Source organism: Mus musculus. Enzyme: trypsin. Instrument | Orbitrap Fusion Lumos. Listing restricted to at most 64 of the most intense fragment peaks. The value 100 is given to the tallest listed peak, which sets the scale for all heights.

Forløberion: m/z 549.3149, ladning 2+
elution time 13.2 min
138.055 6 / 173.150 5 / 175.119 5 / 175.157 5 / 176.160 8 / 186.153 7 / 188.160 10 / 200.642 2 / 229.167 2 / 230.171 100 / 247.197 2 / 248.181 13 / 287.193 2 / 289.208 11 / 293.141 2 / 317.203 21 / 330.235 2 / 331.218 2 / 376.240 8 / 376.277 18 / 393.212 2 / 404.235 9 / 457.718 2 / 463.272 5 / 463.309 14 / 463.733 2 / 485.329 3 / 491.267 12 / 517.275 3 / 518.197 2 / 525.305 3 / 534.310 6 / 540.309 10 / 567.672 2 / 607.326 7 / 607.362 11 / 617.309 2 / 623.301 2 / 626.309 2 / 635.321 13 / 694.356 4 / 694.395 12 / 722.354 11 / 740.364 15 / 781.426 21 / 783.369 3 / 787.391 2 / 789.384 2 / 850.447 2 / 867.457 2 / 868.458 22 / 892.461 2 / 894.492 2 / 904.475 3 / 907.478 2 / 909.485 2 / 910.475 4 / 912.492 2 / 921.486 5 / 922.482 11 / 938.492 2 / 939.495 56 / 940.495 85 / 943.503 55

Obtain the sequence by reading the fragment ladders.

Neutral precursor mass: 1096.615 Da, from m/z 549.3149 at charge 2+.

Reading the y ions from the C-terminus, with water plus a proton (19.018) as the start:
y1 376.277: +357.259 = K(+229.16)
y2 463.309: +87.032 = S
y4 607.362: +144.053 = a gap, perhaps G + S
y5 694.395: +87.033 = S
y6 781.426: +87.031 = S
Between the last y ion and the whole peptide (MH+): 316.20 = S with the terminal +229.16

Here is the b series, read from the N-terminus and starting from a proton (1.007):
b1 317.203: +316.196 = S with the terminal +229.16
b2 404.235: +87.032 = S
b3 491.267: +87.032 = S
b5 635.321: +144.054 = a gap, perhaps G + S
b6 722.354: +87.033 = S
Last b ion to MH+ minus water: 357.26 = K(+229.16)

That gives [+229.1629]-SSS{144.054}SK[+229.1629]; these steps do not settle the rest.

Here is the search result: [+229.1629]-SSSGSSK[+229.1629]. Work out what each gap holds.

Gap 144.054 -> GS (144.053)
The peptide's calculated mass is 1096.613 Da.

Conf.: good
Marked peaks: 376.28 y1+, 463.31 y2+, 607.36 y4+, 694.40 y5+, 781.43 y6+, 317.20 b1+, 404.24 b2+, 491.27 b3+, 635.32 b5+, 722.35 b6+, 617.31 b5-H2O+, 289.21 a1+, 376.24 a2+, 463.27 a3+, 607.33 a5+, 694.36 a6+, 540.31 parent-H2O++, 230.17 intact tag